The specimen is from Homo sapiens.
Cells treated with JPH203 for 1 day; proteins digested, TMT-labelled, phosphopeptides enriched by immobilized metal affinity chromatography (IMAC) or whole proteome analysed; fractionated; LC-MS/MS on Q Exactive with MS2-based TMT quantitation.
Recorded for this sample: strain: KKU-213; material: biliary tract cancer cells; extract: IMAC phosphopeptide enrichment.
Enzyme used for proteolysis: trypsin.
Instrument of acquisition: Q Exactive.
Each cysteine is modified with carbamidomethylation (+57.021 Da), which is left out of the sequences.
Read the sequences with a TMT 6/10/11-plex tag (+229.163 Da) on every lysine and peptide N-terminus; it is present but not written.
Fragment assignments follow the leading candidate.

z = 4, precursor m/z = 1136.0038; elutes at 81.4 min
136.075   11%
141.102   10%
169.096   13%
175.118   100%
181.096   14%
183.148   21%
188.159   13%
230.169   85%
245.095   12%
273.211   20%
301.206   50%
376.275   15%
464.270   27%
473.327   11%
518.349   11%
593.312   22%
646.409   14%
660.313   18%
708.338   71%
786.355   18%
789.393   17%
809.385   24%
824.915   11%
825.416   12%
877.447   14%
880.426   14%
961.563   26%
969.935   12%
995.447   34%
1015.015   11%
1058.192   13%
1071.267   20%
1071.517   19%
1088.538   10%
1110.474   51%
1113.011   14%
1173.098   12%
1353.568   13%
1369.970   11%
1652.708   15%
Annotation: 175.118 y1 +R, 301.206 b1 +A, 464.270 b2 +Y, 593.312 b3 +E, 708.338 b4 +D, 809.385 b5 +T, 880.426 b6 +A, 995.447 b7 +D, 1110.474 b8 +D, 1353.568 b11 +GGE, 1652.708 b14 +LAD, 660.313 y6-H3PO4, 273.211 a1, 141.102 internal PA-CO, 169.096 internal PA, 245.095 internal PM(+15.99), 136.075 imm Y, 230.169 whole tag
Top candidate: AYEDTADDGGELADERPAFPM(+15.99)VTAPLAQPERGS(+79.97)MGS(+79.97)LDR, about even, 45%; else AYEDTADDGGELADERPAFPM(+15.99)VT(+79.97)APLAQPERGSMGS(+79.97)LDR, less likely, 30%; else AYEDTADDGGELADERPAFPMVT(+79.97)APLAQPERGSM(+15.99)GS(+79.97)LDR, less likely, 5%; else AYEDTADDGGELADERPAFPM(+15.99)VT(+79.97)APLAQPERGS(+79.97)MGSLDR, less likely, 5%
Same sequence; the site is what is uncertain.
From protein: Splicing regulator ARVCF (ARVCF, O00192)
Residues: 300-338
Taxon: Homo sapiens
Neutral mass: 4539.986 Da